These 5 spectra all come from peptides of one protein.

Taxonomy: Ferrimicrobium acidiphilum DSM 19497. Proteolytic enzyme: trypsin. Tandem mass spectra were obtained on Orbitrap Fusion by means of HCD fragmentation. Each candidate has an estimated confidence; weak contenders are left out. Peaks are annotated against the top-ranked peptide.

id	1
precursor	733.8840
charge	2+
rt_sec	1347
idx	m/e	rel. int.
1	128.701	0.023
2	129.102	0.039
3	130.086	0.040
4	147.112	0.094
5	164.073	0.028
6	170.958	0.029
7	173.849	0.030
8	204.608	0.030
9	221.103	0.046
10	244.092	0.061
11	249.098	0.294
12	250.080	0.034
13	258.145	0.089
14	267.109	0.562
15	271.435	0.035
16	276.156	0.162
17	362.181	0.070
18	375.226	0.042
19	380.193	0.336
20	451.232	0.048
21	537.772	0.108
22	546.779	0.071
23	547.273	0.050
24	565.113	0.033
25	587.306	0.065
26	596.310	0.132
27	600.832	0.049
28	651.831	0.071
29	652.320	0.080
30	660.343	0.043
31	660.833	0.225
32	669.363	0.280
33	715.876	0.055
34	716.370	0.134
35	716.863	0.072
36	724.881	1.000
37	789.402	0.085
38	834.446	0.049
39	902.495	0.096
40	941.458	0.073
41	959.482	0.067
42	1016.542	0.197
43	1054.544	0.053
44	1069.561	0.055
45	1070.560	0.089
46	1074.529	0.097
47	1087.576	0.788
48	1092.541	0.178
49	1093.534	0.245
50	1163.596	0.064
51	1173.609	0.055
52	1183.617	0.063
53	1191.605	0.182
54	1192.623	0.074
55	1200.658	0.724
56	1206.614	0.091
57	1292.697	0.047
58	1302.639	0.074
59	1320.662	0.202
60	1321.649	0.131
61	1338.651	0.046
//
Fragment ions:
147.112 → y1
276.156 → y2
375.226 → y3
789.402 → y6
902.495 → y7
1016.542 → y8
1087.576 → y9
1200.658 → y10
600.832 → y10^2+
669.363 → y11^2+
267.109 → b2
380.193 → b3
451.232 → b4
834.446 → b7
1092.541 → b9
546.779 → b9^2+
1191.605 → b10
596.310 → b10^2+
1320.662 → b11
660.833 → b11^2+
129.102 → y1-H2O
130.086 → y1-NH3
258.145 → y2-H2O
1069.561 → y9-H2O
1070.560 → y9-NH3
1183.617 → y10-NH3
249.098 → b2-H2O
362.181 → b3-H2O
660.343 → b6-H2O
1074.529 → b9-H2O
537.772 → b9-H2O^2+
1173.609 → b10-H2O
587.306 → b10-H2O^2+
1302.639 → b11-H2O
651.831 → b11-H2O^2+
652.320 → b11-NH3^2+
724.881 → p-H2O^2+
Peptide: EHIANLREEVEK
Posterior probability: 99%

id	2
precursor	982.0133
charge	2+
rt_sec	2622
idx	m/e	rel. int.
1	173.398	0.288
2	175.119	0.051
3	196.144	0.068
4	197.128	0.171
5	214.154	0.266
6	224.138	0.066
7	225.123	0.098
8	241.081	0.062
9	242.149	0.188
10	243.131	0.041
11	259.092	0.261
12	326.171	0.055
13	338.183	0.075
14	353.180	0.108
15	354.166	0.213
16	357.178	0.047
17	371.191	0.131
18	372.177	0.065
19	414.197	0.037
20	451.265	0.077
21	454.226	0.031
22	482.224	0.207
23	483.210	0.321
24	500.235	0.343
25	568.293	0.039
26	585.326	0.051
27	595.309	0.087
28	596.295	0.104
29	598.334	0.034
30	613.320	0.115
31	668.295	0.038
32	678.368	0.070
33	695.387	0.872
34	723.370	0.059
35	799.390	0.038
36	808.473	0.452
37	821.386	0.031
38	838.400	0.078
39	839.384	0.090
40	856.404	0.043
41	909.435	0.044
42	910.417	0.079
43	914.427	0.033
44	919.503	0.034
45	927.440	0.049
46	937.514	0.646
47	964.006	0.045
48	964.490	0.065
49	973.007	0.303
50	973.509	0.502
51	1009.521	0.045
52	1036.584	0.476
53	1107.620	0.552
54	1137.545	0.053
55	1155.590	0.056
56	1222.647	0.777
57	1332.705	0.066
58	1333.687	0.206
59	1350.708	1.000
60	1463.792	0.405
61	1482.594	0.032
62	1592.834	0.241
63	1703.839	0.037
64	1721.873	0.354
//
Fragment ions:
175.119 → y1
338.183 → y2
451.265 → y3
598.334 → y4
695.387 → y5
808.473 → y6
937.514 → y7
1036.584 → y8
1107.620 → y9
1222.647 → y10
1350.708 → y11
1463.792 → y12
1592.834 → y13
1721.873 → y14
242.149 → b2
371.191 → b3
500.235 → b4
613.320 → b5
856.404 → b7
927.440 → b8
678.368 → y5-NH3
919.503 → y7-H2O
1332.705 → y11-H2O
1333.687 → y11-NH3
224.138 → b2-H2O
225.123 → b2-NH3
353.180 → b3-H2O
354.166 → b3-NH3
482.224 → b4-H2O
483.210 → b4-NH3
595.309 → b5-H2O
596.295 → b5-NH3
723.370 → b6-H2O
838.400 → b7-H2O
839.384 → b7-NH3
909.435 → b8-H2O
910.417 → b8-NH3
1137.545 → b10-H2O
214.154 → a2
585.326 → a5
973.007 → p-H2O^2+
973.509 → p-NH3^2+
241.081 → internal EE-H2O
243.131 → internal IE
259.092 → internal EE
357.178 → internal IQD
372.177 → internal IEE
414.197 → internal QDAV
Peptide: QIEEIQDAVELPFLYR
Posterior probability: 99%

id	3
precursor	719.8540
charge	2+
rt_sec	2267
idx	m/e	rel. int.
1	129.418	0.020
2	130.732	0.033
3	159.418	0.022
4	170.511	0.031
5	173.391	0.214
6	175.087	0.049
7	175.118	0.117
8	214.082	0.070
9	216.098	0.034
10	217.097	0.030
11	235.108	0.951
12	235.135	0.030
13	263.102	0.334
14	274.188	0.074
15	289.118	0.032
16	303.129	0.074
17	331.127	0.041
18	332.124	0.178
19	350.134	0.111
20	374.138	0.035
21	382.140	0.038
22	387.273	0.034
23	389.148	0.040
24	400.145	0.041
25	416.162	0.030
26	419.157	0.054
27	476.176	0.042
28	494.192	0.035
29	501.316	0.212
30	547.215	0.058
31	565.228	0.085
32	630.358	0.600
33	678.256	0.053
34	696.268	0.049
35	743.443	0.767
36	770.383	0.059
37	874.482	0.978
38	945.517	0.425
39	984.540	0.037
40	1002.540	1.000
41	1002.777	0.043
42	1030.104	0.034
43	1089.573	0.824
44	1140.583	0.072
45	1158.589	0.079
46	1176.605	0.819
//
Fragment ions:
175.118 → y1
274.188 → y2
387.273 → y3
501.316 → y4
630.358 → y5
743.443 → y6
874.482 → y7
945.517 → y8
1002.540 → y9
1089.573 → y10
1176.605 → y11
263.102 → b2
350.134 → b3
494.192 → b5
565.228 → b6
696.268 → b7
984.540 → y9-H2O
1158.589 → y11-H2O
332.124 → b3-H2O
419.157 → b4-H2O
476.176 → b5-H2O
547.215 → b6-H2O
678.256 → b7-H2O
235.108 → a2
216.098 → internal SGA
303.129 → internal SSGA
Peptide: DFSSGAMIENIVR
Posterior probability: 99%

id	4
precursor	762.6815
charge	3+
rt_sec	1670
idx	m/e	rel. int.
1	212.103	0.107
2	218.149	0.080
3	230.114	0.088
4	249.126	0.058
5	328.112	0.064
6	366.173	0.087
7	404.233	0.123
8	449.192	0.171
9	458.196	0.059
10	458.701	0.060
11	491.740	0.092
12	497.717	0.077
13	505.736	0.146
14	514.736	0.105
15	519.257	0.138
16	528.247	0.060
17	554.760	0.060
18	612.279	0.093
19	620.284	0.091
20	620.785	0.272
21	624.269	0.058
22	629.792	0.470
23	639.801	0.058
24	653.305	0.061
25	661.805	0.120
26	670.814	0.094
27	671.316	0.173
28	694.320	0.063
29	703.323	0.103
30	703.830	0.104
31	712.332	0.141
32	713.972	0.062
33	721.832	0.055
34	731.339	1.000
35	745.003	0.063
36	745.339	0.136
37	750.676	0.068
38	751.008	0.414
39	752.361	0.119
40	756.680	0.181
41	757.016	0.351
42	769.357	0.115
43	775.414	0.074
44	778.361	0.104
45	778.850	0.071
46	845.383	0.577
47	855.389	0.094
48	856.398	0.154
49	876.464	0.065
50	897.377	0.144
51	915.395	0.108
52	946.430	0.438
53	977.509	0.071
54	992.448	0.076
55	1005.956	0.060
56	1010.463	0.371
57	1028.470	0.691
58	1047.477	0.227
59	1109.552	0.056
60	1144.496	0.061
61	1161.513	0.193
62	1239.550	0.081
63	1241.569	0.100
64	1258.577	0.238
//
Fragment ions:
218.149 → y2
404.233 → y3
519.257 → y4
731.339 → y6
366.173 → y6^2+
845.383 → y7
946.430 → y8
1047.477 → y9
1161.513 → y10
1258.577 → y11
629.792 → y11^2+
671.316 → b5
915.395 → b7
458.196 → b7^2+
1028.470 → b8
514.736 → b8^2+
1239.550 → b10
620.284 → b10^2+
670.814 → b11^2+
778.361 → b13^2+
1144.496 → y10-NH3
620.785 → y11-H2O^2+
653.305 → b5-H2O
897.377 → b7-H2O
449.192 → b7-H2O^2+
1010.463 → b8-H2O
505.736 → b8-H2O^2+
554.760 → b9-NH3^2+
661.805 → b11-H2O^2+
712.332 → b12-H2O^2+
769.357 → b13-H2O^2+
249.126 → a2
756.680 → p-H2O^3+
757.016 → p-NH3^3+
212.103 → internal PN
328.112 → internal PDD
528.247 → internal PNTTN
458.701 → b7^2+ isotope
Peptide: EFKEHEDLPNTTNPDDWAK
Posterior probability: 99%

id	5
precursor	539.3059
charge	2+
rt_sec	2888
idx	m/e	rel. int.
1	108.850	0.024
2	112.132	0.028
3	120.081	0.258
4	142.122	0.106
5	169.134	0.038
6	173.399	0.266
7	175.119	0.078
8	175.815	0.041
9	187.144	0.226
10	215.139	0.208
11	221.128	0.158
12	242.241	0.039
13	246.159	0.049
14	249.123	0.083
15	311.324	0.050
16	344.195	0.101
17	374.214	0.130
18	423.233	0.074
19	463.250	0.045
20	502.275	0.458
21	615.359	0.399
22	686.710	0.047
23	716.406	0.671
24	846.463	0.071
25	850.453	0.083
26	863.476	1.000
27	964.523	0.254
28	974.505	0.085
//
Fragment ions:
175.119 → y1
246.159 → y2
374.214 → y3
502.275 → y4
615.359 → y5
716.406 → y6
863.476 → y7
964.523 → y8
215.139 → b2
463.250 → b4
846.463 → y7-NH3
423.233 → y7-H2O^2+
344.195 → b3-H2O
187.144 → a2
221.128 → internal TF-CO
249.123 → internal TF
120.081 → imm. F
Peptide: LTFTLQQAR
Posterior probability: 99%

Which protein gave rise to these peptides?
AAA ATPase forming ring-shaped complexes (mpa, A0A0D8FXC0).

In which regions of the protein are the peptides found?
LTFTLQQAR (65-73), EHIANLREEVEK (74-85), QIEEIQDAVELPFLYR (235-250), DFSSGAMIENIVR (485-497), EFKEHEDLPNTTNPDDWAK (527-545).

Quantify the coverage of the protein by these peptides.
12% of the sequence (69 out of 582 residues).